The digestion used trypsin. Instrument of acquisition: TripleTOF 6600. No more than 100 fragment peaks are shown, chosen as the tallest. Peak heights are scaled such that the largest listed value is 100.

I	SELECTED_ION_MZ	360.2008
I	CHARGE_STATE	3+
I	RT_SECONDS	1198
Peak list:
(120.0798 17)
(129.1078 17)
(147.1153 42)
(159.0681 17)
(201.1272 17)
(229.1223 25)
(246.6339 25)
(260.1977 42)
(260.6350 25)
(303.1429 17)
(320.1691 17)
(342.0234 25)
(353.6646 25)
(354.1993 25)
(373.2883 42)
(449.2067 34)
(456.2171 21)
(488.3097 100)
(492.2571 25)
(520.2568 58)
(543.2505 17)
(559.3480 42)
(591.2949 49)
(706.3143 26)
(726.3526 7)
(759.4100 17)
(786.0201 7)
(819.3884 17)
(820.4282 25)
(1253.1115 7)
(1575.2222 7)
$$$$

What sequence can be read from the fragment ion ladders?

The neutral mass of the precursor (m/z 360.2008, 3+) is 1077.581 Da.

y series read C-terminus first; origin at water plus a proton (19.018):
y1 147.1153: +128.0975 = K
y2 260.1977: +113.0824 = L/I
y3 373.2883: +113.0906 = L/I
y4 488.3097: +115.0214 = D
y5 559.3480: +71.0383 = A
y7 759.4100: +200.0620 = a gap that fits A + E (order open)
Between the last y ion and the whole peptide (MH+): 319.18 = a gap that fits R + Y (order open)

For the b series, read from the N-terminus and start from a proton (1.007):
b2 320.1691: +319.1618 = a gap that fits R + Y (order open)
b3 449.2067: +129.0376 = E
b4 520.2568: +71.0501 = A
b5 591.2949: +71.0381 = A
b6 706.3143: +115.0194 = D
b7 819.3884: +113.0741 = L/I
Spacing between the final b ion and MH+ minus water: 241.19 = a gap that fits K + L/I (order open)

From these steps alone: [319.1618]EAADLLK. L = Leu or Ile.

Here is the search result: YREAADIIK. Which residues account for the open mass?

319.1618 Da is YR, whose residues add up to 319.164.
Peptide mass: 1077.582 Da (calculated).

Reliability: 99%
Matched peaks:
y1 147.1153
y2 260.1977
b2-NH3 303.1429
b2 320.1691
b6++ 353.6646
precursor-H2O+++ 354.1993
y3 373.2883
b3 449.2067
y4 488.3097
a4 492.2571
b4 520.2568
y5 559.3480
b5 591.2949
b6 706.3143
y7 759.4100
b7 819.3884